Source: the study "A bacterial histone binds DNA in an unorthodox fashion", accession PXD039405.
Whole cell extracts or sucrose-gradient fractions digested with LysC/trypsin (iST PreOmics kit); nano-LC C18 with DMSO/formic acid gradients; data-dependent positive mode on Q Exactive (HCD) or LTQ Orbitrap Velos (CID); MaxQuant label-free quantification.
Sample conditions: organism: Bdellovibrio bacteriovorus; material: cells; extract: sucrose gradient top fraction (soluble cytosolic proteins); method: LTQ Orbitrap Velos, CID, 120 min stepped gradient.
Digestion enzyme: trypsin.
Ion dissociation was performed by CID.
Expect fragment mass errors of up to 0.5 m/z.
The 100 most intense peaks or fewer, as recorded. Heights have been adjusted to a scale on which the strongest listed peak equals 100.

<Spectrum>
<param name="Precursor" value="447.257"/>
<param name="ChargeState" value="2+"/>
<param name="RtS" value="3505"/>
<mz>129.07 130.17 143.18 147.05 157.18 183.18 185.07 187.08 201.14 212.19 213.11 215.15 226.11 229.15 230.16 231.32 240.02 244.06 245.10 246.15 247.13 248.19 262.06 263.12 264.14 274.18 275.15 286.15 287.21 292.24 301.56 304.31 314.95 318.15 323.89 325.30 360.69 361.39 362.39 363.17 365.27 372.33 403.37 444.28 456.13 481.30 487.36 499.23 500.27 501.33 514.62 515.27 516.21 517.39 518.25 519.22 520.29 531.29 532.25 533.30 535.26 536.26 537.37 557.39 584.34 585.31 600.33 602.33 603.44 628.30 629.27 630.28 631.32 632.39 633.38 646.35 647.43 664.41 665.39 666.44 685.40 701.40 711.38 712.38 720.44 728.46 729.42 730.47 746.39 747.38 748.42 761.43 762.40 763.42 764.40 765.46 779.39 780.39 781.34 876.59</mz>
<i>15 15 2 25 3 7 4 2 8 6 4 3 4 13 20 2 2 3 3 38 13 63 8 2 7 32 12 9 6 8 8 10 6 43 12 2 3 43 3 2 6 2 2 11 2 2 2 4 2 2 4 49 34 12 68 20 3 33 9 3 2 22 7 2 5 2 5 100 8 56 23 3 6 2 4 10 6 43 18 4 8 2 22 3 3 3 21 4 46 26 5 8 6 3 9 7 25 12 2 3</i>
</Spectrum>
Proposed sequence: QYAVALTK
Reliability: almost certain, 99%
Modifications: none
Molecular formula: C41H68N10O12
Theoretical neutral mass: 892.5018 Da
Cleavages seen: 5 of 7
Observed mass: 892.499 Da
Residues the ladder does not order: Q1-Y2, V4-A5
Assignments: 129.07 y1-H2O; 147.05 y1; 230.16 y2-H2O; 248.19 y2; 264.14 a2; 274.18 b2-H2O; 292.24 b2; 361.39 y3; 362.39 y3 M+1; 363.17 b3; 444.28 b4-H2O; 515.27 b5-H2O; 531.29 y5; 532.25 y5 M+1; 584.34 y6-H2O; 602.33 y6; 603.44 y6 M+1; 628.30 b6-H2O; 646.35 b6; 729.42 b7-H2O